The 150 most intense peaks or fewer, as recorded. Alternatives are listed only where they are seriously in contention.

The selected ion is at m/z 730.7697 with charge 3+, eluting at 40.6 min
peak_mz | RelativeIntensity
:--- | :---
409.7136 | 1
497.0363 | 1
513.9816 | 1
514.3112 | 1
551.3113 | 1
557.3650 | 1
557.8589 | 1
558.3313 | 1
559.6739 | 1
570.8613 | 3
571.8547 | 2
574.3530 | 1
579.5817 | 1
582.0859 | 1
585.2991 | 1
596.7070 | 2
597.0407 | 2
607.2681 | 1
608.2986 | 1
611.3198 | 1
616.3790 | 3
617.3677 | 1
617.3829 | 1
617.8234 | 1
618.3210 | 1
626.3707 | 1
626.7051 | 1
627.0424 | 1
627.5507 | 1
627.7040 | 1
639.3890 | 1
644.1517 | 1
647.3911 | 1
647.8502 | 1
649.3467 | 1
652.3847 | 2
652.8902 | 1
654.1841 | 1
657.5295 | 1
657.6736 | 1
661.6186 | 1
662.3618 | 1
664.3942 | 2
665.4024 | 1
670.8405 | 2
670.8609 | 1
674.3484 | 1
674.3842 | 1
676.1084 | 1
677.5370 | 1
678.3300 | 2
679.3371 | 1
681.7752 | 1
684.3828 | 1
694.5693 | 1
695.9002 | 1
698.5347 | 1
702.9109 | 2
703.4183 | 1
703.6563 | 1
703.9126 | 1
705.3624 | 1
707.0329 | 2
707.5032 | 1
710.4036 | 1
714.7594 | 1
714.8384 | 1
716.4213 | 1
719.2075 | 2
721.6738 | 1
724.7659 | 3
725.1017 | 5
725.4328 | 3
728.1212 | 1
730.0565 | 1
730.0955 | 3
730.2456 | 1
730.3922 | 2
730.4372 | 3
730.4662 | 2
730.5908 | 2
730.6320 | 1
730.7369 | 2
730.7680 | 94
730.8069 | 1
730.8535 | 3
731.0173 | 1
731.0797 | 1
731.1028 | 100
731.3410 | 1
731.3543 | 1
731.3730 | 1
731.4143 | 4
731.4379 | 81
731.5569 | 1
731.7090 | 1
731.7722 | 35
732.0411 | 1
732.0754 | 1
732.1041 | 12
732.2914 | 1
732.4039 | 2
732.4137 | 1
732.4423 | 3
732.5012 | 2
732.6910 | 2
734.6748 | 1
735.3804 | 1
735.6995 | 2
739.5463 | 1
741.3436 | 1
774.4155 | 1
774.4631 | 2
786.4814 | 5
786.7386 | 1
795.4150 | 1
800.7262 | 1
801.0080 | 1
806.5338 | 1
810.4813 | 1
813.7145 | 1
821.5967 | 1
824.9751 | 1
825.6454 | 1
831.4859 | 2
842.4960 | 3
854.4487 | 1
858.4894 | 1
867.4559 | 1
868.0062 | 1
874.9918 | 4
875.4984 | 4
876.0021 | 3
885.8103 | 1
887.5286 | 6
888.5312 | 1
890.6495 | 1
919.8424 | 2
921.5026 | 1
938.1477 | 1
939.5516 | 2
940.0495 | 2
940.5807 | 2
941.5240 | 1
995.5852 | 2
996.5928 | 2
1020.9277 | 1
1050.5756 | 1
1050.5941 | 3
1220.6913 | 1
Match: SILKTEGLKGIYTGLSAGLLR
Reliability: good
Modified residues: none; Chemical formula: C99H172N26O29; Monoisotopic mass: 2189.2784 Da; Intensity explained: 29%; Backbone bonds with an ion: 10 of 20; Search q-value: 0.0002; Protein match: Mitochondrial 2-oxoglutarate/malate carrier protein (Slc25a11, Q9CR62); Precursor neutral mass: 2189.287 Da; Residues whose order the peaks leave open: S1-I2, T5-L8, G10-I11, G14-L15, A17-R21
Peak labels:
570.8613: b11²⁺
616.3790: y6
617.3829: y6 M+1
626.3707: y18³⁺
626.7051: y18³⁺ M+1
627.0424: y18³⁺ M+2
652.3847: b12²⁺
652.8902: b12²⁺ M+1
702.9109: b13²⁺
703.4183: b13²⁺ M+1
724.7659: precursor-H2O³⁺
725.1017: precursor-NH3³⁺
725.4328: precursor-NH3³⁺ M+1
730.7680: precursor³⁺
786.4814: y8
831.4859: b16²⁺
842.4960: b8
858.4894: b17-NH3²⁺
874.9918: y17²⁺
875.4984: y17²⁺ M+1
876.0021: y17²⁺ M+2
887.5286: y9
888.5312: y9 M+1
995.5852: y19²⁺
1050.5941: y10
1220.6913: y12

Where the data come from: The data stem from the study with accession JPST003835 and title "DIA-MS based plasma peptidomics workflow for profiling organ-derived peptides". The sample derives from Mus musculus. No enzymatic digestion preceded the measurement of these peptides. Instrument = timsTOF HT.